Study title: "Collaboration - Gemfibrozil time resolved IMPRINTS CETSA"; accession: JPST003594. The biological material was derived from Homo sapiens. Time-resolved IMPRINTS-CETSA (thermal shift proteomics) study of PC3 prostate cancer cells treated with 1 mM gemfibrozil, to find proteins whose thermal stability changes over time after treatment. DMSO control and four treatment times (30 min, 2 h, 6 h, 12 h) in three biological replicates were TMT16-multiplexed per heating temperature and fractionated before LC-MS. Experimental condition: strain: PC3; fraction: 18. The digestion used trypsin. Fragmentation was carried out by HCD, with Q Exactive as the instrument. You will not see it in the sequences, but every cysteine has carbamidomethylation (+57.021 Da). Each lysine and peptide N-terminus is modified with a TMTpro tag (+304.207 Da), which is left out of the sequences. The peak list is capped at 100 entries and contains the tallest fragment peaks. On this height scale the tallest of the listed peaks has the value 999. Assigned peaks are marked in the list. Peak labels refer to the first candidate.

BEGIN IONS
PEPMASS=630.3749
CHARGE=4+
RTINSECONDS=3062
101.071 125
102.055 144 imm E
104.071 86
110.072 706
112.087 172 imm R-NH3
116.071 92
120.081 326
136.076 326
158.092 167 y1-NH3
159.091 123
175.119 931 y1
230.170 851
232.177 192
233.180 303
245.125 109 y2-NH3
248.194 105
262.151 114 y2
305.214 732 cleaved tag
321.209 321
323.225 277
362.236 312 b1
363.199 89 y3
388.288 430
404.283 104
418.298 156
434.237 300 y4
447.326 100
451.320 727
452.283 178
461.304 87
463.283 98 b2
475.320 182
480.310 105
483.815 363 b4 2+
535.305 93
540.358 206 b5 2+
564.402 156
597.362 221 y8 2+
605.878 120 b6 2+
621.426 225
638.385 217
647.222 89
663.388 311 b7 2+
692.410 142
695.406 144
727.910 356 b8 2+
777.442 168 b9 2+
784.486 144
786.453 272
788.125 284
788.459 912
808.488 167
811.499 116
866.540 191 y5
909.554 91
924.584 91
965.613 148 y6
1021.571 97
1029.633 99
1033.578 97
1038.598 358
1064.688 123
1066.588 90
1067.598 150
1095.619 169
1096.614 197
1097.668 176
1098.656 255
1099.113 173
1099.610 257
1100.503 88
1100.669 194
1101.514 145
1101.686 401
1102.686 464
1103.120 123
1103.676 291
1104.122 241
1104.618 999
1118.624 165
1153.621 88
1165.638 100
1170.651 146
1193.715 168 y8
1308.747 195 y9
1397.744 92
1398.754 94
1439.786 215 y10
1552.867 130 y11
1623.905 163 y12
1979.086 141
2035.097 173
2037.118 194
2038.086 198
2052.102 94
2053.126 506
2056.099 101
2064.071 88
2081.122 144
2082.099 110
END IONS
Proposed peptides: {"GTKALMDEVVKATSR": "near certain"}
Formula: C91[13C]21H195N23[15N]6O32S
Theoretical neutral mass: 2517.4770 Da
Intensity explained: 27%
Protein: Phosphoglycerate kinase 1 (PGK1, P00558)
Position in protein: 351-365
Taxon: Homo sapiens
Precursor neutral mass: 2517.470 Da
Residues the ladder does not order: none